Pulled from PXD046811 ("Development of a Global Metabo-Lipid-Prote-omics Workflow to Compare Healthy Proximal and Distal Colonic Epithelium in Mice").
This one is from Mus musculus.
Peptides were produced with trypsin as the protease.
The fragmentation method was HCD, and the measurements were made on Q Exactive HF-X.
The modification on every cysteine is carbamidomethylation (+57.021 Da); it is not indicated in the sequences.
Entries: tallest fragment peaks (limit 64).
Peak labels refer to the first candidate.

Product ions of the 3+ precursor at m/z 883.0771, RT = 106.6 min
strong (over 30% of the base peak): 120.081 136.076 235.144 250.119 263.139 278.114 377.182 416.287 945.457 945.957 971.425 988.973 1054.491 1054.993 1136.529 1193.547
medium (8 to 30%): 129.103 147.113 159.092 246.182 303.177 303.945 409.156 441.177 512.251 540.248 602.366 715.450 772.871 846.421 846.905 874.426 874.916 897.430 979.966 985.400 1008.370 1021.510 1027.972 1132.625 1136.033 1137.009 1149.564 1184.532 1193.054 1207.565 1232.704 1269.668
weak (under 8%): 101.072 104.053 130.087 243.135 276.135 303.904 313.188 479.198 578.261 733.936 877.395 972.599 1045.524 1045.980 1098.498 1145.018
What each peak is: 147.113 y1 | 246.182 y2 | 416.287 y4 | 602.366 y5 | 715.450 y6 | 972.599 y9 | 1132.625 y10 | 1269.668 y11 | 772.871 y13^2 | 945.457 y16^2 | 988.973 y17^2 | 1054.491 y18^2 | 1136.033 y19^2 | 1193.054 y20^2 | 263.139 b2 | 377.182 b3 | 540.248 b4 | 129.103 y1-H2O | 130.087 y1-NH3 | 979.966 y17-H2O^2 | 1045.980 y18-NH3^2 | 1184.532 y20-NH3^2 | 235.144 a2 | 512.251 a4 | 877.395 precursor-NH3^3 | 250.119 internal YN-CO | 278.114 internal YN | 409.156 internal NYM | 441.177 internal YNY | 479.198 internal YMSP | 104.053 imm(M) | 120.081 imm(F) | 136.076 imm(Y) | 159.092 imm(W) | 945.957 y16^2 13C | 1054.993 y18^2 13C | 1136.529 y19^2 13C | 1193.547 y20^2 13C
Interpretation: VYNYMSPTFCDHCGSLLWGLVK (99%)
Mods: only the fixed ones
Theoretical neutral mass: 2646.2069 Da
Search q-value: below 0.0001